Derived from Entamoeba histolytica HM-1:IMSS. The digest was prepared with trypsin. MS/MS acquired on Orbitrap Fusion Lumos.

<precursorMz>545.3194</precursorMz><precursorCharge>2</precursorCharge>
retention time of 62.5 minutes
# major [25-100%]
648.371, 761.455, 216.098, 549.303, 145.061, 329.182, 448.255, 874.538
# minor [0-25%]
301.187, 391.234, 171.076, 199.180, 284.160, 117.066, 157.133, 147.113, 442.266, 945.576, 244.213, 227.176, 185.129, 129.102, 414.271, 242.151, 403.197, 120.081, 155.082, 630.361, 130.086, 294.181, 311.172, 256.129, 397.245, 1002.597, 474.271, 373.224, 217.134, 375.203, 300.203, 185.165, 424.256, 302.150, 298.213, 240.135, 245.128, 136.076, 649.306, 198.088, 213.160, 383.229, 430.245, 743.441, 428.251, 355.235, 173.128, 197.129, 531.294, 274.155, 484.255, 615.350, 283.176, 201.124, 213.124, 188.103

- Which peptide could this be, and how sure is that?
    SGALIVTGPFK | very high

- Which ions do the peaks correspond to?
  * 117.066 = a2
* 120.081 = imm F
* 129.102 = y1-H2O
* 130.086 = y1-NH3
* 145.061 = b2
* 147.113 = y1
* 155.082 = internal-GP
* 157.133 = internal-AL-CO
* 173.128 = internal-VT-CO
* 185.129 = internal-AL
* 185.165 = internal-IV-CO
* 188.103 = a3
* 198.088 = b3-H2O
* 199.180 = internal-LI-CO
* 201.124 = internal-VT
* 213.160 = internal-IV
* 216.098 = b3
* 217.134 = internal-PF-CO
* 227.176 = internal-LI
* 242.151 = internal-GAL
* 245.128 = internal-PF
* 256.129 = internal-TGP
* 294.181 = y2
* 298.213 = internal-ALI
* 301.187 = a4
* 302.150 = internal-GPF
* 311.172 = b4-H2O
* 329.182 = b4
* 355.235 = internal-GALI
* 373.224 = y3-H2O
* 391.234 = y3
* 403.197 = internal-TGPF
* 414.271 = a5
* 424.256 = b5-H2O
* 430.245 = y4-H2O
* 442.266 = b5
* 448.255 = y4
* 531.294 = y5-H2O
* 549.303 = y5
* 630.361 = y6-H2O
* 648.371 = y6
* 743.441 = y7-H2O
* 761.455 = y7
* 874.538 = y8
* 945.576 = y9
* 1002.597 = y10

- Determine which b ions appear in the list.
  b2, b3, b4 and b5.

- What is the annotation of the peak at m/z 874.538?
  The signal at m/z 874.538 is annotated y8: the last 8 residues (LIVTGPFK), charge 1+.

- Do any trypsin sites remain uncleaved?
  It has none.

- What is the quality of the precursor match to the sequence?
  The theoretical value, m/z 545.3188, yields a relative error of +1.1 ppm.